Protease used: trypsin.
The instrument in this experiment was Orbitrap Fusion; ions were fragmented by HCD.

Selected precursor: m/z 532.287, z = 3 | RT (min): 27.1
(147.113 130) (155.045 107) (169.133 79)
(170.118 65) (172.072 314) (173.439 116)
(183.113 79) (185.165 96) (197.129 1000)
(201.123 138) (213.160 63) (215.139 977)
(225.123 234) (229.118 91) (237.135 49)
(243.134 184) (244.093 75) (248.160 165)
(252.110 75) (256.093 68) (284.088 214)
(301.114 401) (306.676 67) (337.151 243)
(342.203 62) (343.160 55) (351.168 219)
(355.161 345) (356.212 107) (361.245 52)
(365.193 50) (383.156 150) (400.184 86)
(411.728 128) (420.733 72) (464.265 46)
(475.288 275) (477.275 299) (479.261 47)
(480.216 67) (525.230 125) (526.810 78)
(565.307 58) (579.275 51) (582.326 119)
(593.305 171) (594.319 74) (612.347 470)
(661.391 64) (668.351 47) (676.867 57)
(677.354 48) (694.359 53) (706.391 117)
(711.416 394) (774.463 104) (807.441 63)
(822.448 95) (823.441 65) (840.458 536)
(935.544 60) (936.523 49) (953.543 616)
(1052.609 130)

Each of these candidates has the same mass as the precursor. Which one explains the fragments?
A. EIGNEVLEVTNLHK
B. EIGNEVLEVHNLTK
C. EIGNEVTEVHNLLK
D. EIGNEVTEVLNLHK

Answer: B
Compare the matched b and y ions: 13 for A, 16 for B, 7 for C and 7 for D.

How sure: secure
Peak annotations: 147.113 is y1, 172.072 is int GN, 185.165 is int VL-CO, 201.123 is int EV-CO, 213.160 is int VL, 215.139 is a2, 225.123 is b2-H2O, 229.118 is int EV, 237.135 is int VH, 243.134 is b2, 244.093 is int NE, 248.160 is y2, 252.110 is int HN, 301.114 is int GNE, 306.676 is y5^2, 342.203 is int EVL, 343.160 is int NEV, 356.212 is y6^2, 361.245 is y3, 365.193 is int HNL, 400.184 is int GNEV, 411.728 is y7-H2O^2, 420.733 is y7^2, 464.265 is int VHNL, 475.288 is y4, 477.275 is y8^2, 479.261 is int LEVH, 525.230 is b5-H2O, 526.810 is y9^2, 582.326 is y10-H2O^2, 612.347 is y5, 668.351 is y12-NH3^2, 676.867 is y12^2, 711.416 is y6, 822.448 is y7-H2O, 840.458 is y7, 936.523 is y8-NH3, 953.543 is y8, 1052.609 is y9